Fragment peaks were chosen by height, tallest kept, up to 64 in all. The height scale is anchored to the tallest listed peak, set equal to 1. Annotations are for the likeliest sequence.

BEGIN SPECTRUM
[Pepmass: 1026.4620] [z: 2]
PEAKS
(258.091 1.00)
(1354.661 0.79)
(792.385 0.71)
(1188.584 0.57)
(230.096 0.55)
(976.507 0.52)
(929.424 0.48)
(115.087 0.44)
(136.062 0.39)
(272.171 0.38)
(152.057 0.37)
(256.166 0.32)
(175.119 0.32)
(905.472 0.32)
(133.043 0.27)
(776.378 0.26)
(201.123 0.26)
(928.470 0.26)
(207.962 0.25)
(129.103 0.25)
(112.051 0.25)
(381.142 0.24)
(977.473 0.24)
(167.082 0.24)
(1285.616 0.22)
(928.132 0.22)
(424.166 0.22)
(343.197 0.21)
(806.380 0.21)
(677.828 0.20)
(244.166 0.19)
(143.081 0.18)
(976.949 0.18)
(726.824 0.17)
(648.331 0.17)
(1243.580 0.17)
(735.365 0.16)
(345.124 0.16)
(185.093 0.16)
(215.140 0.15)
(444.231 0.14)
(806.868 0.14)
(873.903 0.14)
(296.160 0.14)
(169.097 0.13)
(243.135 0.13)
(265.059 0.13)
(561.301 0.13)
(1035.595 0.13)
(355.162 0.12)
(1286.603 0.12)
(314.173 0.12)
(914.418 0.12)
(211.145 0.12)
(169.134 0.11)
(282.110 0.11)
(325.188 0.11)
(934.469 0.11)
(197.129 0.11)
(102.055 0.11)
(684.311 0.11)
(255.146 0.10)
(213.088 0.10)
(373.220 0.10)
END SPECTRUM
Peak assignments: a2 115.087, imm C(cam) 133.043, b2 143.081, internal SP-H2O 167.082, y1 175.119, internal SP 185.093, internal LS 201.123, internal PD 213.088, internal PC[Carbamidomethyl]-CO 230.096, y2-NH3 255.146, b3 256.166, internal PC[Carbamidomethyl] 258.091, internal PS[Phospho] 265.059, y2 272.171, b4-H2O 325.188, b4 343.197, internal SPC[Carbamidomethyl] 345.124, y3 373.220, y5 561.301, y6 648.331, y14-H3PO4++ 677.828, y14++ 726.824, y7 735.365, y8 792.385, y16-H3PO4++ 806.380, y9 905.472, y10 976.507, p-H3PO4++ 977.473, y12 1188.584, y14-H3PO4 1354.661
Possible identities:
1. AALSPC[Carbamidomethyl]PS[Phospho]PDALGSSTSTPR (99%)
Modified residues: carbamidomethylation on C6 and phosphorylation on S8; Calculated mass: 2050.9031 Da; Precursor error: +3.1 ppm; Matched intensity: 59%; Taxon: Neurospora crassa; Measured neutral mass: 2050.909 Da; Order taken from the database: P5-C6, P7-S8, P9-D10, T16-S17

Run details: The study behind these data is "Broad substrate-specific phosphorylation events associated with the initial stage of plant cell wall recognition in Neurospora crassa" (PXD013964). Taxonomy: Neurospora crassa. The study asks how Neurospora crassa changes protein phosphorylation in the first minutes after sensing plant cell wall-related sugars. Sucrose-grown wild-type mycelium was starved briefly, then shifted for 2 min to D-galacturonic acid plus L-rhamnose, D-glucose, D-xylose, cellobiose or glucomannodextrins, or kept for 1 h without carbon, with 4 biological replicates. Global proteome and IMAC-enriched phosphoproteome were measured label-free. The sample was digested using trypsin. Spectra were acquired on Q Exactive.